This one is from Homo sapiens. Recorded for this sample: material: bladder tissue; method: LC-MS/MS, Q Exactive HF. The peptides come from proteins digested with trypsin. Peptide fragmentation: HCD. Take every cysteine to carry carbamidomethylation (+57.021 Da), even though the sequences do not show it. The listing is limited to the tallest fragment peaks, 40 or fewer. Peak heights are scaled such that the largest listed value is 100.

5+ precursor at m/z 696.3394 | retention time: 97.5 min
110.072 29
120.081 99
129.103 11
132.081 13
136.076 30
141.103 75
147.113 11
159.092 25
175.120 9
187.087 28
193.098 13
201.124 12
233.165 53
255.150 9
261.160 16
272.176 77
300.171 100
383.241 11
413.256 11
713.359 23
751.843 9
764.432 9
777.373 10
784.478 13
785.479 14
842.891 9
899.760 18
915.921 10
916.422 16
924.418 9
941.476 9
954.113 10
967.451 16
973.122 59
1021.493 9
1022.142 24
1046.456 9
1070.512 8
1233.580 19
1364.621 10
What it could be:
1) LWLFGYDEQRQPLTVEHMYEDISQDHVK with an M+1 precursor [high, 90%]
PTMs: none; Molecular formula: C157H230N40O48S; Calculated mass: 3475.6507 Da; Intensity explained: 73%; From protein: Ubiquitin-like-conjugating enzyme ATG3 (ATG3, Q9NT62); Protein positions: 215-242; Organism: Homo sapiens; Stretches of unproven order: L1-W2, D7-L13, T14-H17, D21-I22, S23-D25, H26-V27
Peak labels:
* 110.07 = imm H
* 120.08 = imm F
* 129.10 = y1-H2O
* 136.08 = imm Y
* 147.11 = y1
* 159.09 = imm W
* 201.12 = TV internal
* 233.17 = LF-CO internal
* 261.16 = LF internal
* 272.18 = a2
* 300.17 = b2
* 383.24 = y3
* 413.26 = b3
* 713.36 = y6
* 899.76 = y22 3+
* 915.92 = y15 2+
* 916.42 = y15 2+ 13C
* 941.48 = y8
* 954.11 = y23 3+
* 973.12 = y24 3+
* 1022.14 = y25 3+
* 1070.51 = y9
* 1233.58 = y10
* 1364.62 = y11